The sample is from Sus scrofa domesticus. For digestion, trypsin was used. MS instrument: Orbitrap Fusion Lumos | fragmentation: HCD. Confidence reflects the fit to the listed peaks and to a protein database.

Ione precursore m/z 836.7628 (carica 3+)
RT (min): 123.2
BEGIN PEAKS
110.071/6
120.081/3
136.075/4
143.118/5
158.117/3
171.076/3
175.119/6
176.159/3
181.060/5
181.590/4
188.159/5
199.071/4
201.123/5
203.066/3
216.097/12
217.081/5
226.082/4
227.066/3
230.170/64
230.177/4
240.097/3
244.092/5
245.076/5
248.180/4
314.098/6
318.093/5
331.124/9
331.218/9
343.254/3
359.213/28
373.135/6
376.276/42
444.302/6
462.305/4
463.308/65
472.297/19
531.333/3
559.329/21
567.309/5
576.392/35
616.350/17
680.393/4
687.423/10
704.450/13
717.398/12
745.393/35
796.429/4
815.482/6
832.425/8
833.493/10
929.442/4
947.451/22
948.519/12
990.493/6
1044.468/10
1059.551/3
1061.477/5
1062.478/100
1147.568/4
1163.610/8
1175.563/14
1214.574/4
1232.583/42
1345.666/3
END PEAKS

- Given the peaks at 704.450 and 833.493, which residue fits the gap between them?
  Measured gap 129.043 versus residue mass 129.043: a match to glutamate (E).

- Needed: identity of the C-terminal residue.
  Lysine, symbol K.

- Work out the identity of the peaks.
  376.276 y1, 463.308 y2, 576.392 y3, 704.450 y4, 833.493 y5, 948.519 y6, 1163.610 y8, 359.213 b1, 472.297 b2, 559.329 b3, 616.350 b4, 745.393 b5, 832.425 b6, 947.451 b7, 1062.478 b8, 1175.563 b9, 1232.583 b10, 1345.666 b11, 687.423 y4-NH3, 815.482 y5-H2O, 1059.551 y7-NH3, 929.442 b7-H2O, 1044.468 b8-H2O, 1214.574 b10-H2O, 331.218 a1, 444.302 a2, 531.333 a3, 717.398 a5, 1147.568 a9, 199.071 int. ES-H2O, 201.123 int. LS, 203.066 int. SD, 216.097 int. SQ, 217.081 int. ES, 227.066 int. DE-H2O, 244.092 int. QD, 245.076 int. DE, 318.093 int. SDD, 331.124 int. SQD, 373.135 int. QDE, 230.170 intact tag

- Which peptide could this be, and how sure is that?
  [+229.1629]-ELSGESDDLGISQDEQLSK[+229.1629] (confidence 99%)

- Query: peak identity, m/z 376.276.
  m/z 376.276: y1, the last residue (K), charge 1+.

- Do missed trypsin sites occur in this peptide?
  No.